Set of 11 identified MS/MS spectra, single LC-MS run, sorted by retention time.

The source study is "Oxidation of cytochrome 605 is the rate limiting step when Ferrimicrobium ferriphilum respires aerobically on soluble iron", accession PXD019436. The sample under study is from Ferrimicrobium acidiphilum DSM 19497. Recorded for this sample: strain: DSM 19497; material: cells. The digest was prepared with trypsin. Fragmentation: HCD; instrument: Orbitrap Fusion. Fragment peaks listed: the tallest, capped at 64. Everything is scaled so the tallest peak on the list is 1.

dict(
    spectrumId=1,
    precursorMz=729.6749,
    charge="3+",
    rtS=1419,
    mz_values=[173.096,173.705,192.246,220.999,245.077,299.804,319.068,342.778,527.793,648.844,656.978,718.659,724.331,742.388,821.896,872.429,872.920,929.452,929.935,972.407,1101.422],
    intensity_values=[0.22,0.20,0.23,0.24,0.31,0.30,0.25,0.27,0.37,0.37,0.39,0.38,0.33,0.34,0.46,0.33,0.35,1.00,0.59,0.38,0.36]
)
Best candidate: SNQNTC[Carbamidomethyl]WNQRPLVDQGNR
Conf.: 0.90
Molecular formula: C88H139N33O31S | Calculated mass: 2186.0035 Da | Protein match: DNA-directed RNA polymerase subunit beta (rpoB, A0A0D8FWV3) | Stretches of unproven order: S1-Q3, C6-W7, N8-Q9, R10-R18
Peak assignments:
mz,ion
929.452,y15 2+
821.896,y13 2+
648.844,y11 2+
527.793,y9 2+
872.429,y14 2+

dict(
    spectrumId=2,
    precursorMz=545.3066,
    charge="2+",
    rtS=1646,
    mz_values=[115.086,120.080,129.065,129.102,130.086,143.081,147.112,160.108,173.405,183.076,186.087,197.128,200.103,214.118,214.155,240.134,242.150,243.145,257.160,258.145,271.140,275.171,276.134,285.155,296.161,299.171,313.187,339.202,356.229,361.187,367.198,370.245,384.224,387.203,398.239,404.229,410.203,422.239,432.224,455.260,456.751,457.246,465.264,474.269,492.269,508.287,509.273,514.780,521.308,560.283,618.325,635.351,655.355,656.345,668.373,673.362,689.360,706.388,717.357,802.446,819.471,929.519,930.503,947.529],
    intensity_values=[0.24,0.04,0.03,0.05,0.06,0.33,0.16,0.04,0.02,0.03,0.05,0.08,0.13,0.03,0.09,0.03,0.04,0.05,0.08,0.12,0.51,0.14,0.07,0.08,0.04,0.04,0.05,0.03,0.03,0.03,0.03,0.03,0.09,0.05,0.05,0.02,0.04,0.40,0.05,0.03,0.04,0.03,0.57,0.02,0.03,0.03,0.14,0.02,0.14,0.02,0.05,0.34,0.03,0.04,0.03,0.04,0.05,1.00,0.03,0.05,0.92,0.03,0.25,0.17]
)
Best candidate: AAQLANVFQK
Conf.: 0.99
Molecular formula: C49H80N14O14 | Calculated mass: 1088.5978 Da | Protein match: Membrane transport protein mmpL8 (mmpL8, A0A0D8FY34) | Stretches of unproven order: none
Peak assignments:
mz,ion
706.388,y6
819.471,y7
271.140,b3
422.239,y3
635.351,y5
143.081,b2
930.503,y8-NH3
115.086,a2
947.529,y8
147.112,y1
521.308,y4
275.171,y2
200.103,AQ internal
258.145,y2-NH3
384.224,b4
214.155,QL-CO internal
285.155,ANV internal
257.160,y2-H2O
276.134,FQ internal
130.086,y1-NH3
689.360,y6-NH3
432.224,ANVF internal
186.087,AN internal
243.145,a3
129.102,y1-H2O
618.325,y5-NH3
802.446,y7-NH3
313.187,AQL internal
398.239,LANV internal
242.150,QL internal
120.080,imm F
299.171,LAN internal
668.373,b7
455.260,b5
356.229,a4
361.187,NVF internal
214.118,NV internal
367.198,b4-NH3
404.229,y3-H2O
474.269,y8 2+

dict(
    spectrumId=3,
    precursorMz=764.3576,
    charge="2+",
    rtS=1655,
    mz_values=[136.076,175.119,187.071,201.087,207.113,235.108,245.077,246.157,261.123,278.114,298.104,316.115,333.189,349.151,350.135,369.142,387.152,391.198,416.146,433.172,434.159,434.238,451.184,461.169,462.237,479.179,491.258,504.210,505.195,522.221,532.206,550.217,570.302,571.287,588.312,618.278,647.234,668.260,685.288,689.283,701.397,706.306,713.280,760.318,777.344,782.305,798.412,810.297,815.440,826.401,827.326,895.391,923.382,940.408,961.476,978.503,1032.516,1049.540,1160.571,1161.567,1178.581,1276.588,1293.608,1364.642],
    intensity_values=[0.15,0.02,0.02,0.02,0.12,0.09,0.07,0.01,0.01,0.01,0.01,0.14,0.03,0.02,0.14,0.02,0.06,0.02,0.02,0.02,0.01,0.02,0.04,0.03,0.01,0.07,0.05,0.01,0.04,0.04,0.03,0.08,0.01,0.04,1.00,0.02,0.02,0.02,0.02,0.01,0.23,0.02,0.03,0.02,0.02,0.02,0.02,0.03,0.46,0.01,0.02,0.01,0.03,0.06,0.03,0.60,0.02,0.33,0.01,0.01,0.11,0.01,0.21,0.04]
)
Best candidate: YADEAYNLPGTSAR
Conf.: 0.99
Molecular formula: C66H98N18O24 | Calculated mass: 1526.7001 Da | Protein match: biotin carboxylase (accA1, A0A0D8FYI1) | Stretches of unproven order: none
Peak assignments:
mz,ion
588.312,y6
978.503,y9
815.440,y8
1049.540,y10
701.397,y7
1293.608,y12
136.076,imm Y
350.135,b3
316.115,ADE internal
207.113,a2
1178.581,y11
235.108,b2
550.217,b5
479.179,b4
245.077,DE internal
387.152,ADEA internal
940.408,b8
491.258,y5
571.287,y6-NH3
522.221,a5
451.184,a4
1364.642,y13
333.189,y3
713.280,b6
961.476,y9-NH3
532.206,b5-H2O
461.169,b4-H2O
923.382,b8-NH3
810.297,b7-NH3
827.326,b7
798.412,y8-NH3
175.119,y1
1032.516,y10-NH3
201.087,EA internal
187.071,AD internal
685.288,a6
391.198,YNL internal
434.238,y4
349.151,AYN internal
1161.567,y11-H2O iso1
1160.571,y11-H2O
462.237,AYNL internal
278.114,YN internal
570.302,y6-H2O
1276.588,y12-NH3
246.157,y2
298.104,ADE-H2O internal

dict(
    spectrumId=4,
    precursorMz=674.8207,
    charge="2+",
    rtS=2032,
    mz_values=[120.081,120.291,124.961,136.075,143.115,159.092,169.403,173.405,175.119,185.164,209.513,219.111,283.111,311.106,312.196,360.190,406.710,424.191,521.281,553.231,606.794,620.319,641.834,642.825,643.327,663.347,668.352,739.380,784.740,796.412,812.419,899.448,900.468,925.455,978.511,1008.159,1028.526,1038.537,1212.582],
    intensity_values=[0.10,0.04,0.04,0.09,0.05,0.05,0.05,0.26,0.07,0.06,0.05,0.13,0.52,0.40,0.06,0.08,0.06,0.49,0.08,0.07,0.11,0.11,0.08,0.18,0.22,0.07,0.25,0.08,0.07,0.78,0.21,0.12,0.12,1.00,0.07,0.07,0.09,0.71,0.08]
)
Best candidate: M[Oxidation]YLEGAFFQAR
Conf.: 0.99
Molecular formula: C62H89N15O17S | Calculated mass: 1347.6282 Da | Protein match: DNA-directed RNA polymerase subunit beta (rpoB, A0A0D8FWV3) | Stretches of unproven order: M1-Y2, F8-A10
Peak assignments:
mz,ion
925.455,y8
796.412,y7
1038.537,y9
283.111,a2
424.191,b3
311.106,b2
668.352,y5
643.327,precursor-CH4SO 2+ iso1
642.825,precursor-CH4SO 2+
219.111,AF internal
120.081,imm F
136.075,imm Y
521.281,y4
360.190,b3-CH4SO
739.380,y6
553.231,b4
175.119,y1

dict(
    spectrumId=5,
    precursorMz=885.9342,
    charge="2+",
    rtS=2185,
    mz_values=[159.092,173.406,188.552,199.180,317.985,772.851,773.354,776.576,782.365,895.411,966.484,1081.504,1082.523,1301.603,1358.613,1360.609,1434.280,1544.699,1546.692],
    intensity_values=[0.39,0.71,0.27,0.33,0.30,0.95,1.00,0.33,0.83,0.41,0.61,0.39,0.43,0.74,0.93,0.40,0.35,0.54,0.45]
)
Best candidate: ILWGGYDAIYHYGSR
Conf.: 0.90
Molecular formula: C84H115N21O22 | Calculated mass: 1769.8526 Da | Protein match: Gamma-glutamylputrescine oxidoreductase (puuB2, A0A0D8FXG9) | Stretches of unproven order: G5-Y6, A8-I9, Y10-R15
Peak assignments:
mz,ion
773.354,y13 2+ iso1
772.851,y13 2+
1358.613,y12
782.365,y6
1301.603,y11
966.484,y8
1544.699,y13
159.092,imm W
1081.504,y9
199.180,a2

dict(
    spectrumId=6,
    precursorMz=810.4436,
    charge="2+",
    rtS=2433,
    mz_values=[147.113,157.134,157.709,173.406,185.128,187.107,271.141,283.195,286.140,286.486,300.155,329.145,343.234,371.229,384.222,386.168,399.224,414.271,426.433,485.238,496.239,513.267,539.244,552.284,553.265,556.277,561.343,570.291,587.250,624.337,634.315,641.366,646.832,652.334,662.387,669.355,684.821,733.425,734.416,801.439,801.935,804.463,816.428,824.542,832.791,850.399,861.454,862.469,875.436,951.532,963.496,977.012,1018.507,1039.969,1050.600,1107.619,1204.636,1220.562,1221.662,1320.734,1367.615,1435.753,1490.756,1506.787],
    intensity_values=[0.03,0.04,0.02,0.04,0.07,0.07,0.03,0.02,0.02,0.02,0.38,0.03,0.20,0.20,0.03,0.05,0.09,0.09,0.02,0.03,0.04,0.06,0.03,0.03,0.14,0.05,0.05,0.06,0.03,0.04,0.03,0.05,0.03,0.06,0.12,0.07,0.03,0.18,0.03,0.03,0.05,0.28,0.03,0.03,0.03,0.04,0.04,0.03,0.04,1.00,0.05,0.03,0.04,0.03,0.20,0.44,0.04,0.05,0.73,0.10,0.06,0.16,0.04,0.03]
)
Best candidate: IADVNGVFAATFAPVK
Conf.: 0.99
Molecular formula: C76H118N18O21 | Calculated mass: 1618.8719 Da | Stretches of unproven order: P14-V15
Peak assignments:
mz,ion
951.532,y9
1221.662,y12
1107.619,y11
300.155,b3
804.463,y8
1050.600,y10
371.229,a4
343.234,y3
733.425,y7
1435.753,y14
553.265,b6-NH3
662.387,y6
1320.734,y13
399.224,b4
414.271,y4
669.355,b7
185.128,b2
652.334,b7-NH3
570.291,b6
513.267,b5
561.343,y5
801.935,precursor-NH3 2+
641.366,a7
386.168,DVNG internal
1204.636,y12-NH3
496.239,b5-NH3
157.134,a2
552.284,b6-H2O
1506.787,y15
801.439,precursor-H2O 2+
147.113,y1
271.141,VNG internal
329.145,DVN internal
816.428,b8
286.140,ADV internal

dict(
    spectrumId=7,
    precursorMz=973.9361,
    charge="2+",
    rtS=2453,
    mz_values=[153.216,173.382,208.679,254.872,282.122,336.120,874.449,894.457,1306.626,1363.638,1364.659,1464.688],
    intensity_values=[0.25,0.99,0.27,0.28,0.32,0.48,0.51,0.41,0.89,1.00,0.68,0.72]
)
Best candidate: DGYFTGPDEAATFADELK
Conf.: 0.90
Molecular formula: C87H123N19O32 | Calculated mass: 1945.8582 Da | Protein match: Vitamin B12-dependent ribonucleotide reductase (nrdJ, A0A0D8FYV7) | Stretches of unproven order: D1-Y3, P7-A10, A11-K18
Peak assignments:
mz,ion
1363.638,y13
1306.626,y12
1464.688,y14
336.120,b3
894.457,y8

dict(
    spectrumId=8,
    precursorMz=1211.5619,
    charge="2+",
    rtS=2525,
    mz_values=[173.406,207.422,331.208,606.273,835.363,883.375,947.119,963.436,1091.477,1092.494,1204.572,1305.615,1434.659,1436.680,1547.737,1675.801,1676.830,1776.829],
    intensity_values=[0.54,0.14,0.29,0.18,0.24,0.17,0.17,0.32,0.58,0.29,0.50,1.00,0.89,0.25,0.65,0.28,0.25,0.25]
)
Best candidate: WVGDTSTQLETLQQEMEDVGR
Conf.: 0.99
Molecular formula: C101H160N28O39S | Calculated mass: 2421.1118 Da | Protein match: Methyl-accepting chemotaxis protein McpA (mcpA, A0A0D8FWC1) | Stretches of unproven order: W1-S6, E15-D18, V19-R21
Peak assignments:
mz,ion
1305.615,y11
1434.659,y12
1547.737,y13
1091.477,y9
1204.572,y10
963.436,y8
331.208,y3
1675.801,y14
1776.829,y15
835.363,y7

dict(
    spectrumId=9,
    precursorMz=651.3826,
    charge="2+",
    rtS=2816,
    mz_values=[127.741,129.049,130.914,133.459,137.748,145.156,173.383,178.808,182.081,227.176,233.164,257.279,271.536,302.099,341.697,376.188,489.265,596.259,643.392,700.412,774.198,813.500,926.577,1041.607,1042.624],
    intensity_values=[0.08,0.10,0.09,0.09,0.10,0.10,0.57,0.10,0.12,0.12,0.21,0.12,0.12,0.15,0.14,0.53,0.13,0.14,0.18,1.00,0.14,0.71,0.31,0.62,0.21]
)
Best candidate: IFDILGGLLGQR
Conf.: 0.90
Molecular formula: C60H100N16O16 | Calculated mass: 1300.7503 Da | Protein match: Acetophenone carboxylase delta subunit (apc4, A0A0D8FXP2) | Stretches of unproven order: I1-F2, G7-R12
Peak assignments:
mz,ion
700.412,y7
813.500,y8
1041.607,y10
376.188,b3
926.577,y9
233.164,a2
643.392,y6
489.265,b4
227.176,IL internal

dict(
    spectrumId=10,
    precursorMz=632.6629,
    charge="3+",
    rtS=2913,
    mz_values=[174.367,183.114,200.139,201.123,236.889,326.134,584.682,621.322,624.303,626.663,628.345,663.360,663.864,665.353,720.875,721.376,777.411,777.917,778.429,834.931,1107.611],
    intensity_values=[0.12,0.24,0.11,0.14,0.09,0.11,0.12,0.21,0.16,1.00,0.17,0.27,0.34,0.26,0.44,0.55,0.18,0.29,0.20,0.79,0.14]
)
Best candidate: QVDLDAFSNKIEEFLK
Conf.: 0.90
Molecular formula: C86H134N20O28 | Calculated mass: 1894.9676 Da | Protein match: Uncharacterized protein (FEAC_18280, A0A0D8FTL5) | Stretches of unproven order: Q1-V2, A6-F7, S8-I11, E12-K16
Peak assignments:
mz,ion
626.663,precursor-H2O 3+
834.931,y14 2+
721.376,y12 2+ iso1
720.875,y12 2+
663.864,y11 2+ iso1
777.917,y13 2+ iso1
663.360,y11 2+
665.353,y5
777.411,y13 2+
624.303,b6-H2O
1107.611,y9
200.139,a2
326.134,b3-NH3

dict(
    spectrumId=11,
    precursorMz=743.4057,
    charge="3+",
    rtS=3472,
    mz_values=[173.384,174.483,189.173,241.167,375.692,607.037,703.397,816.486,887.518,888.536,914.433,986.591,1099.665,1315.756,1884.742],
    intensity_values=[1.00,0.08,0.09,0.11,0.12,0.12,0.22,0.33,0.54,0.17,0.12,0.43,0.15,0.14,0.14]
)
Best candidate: ELEAASELASQLVALEINLSK
Conf.: 0.90
Molecular formula: C97H166N24O35 | Calculated mass: 2227.1947 Da | Protein match: Large ribosomal subunit protein bL9 (rplI, A0A0D8FVP4) | Stretches of unproven order: E1-A9, S10-Q11, E16-K21
Peak assignments:
mz,ion
887.518,y8
986.591,y9
816.486,y7
703.397,y6
1099.665,y10
914.433,b9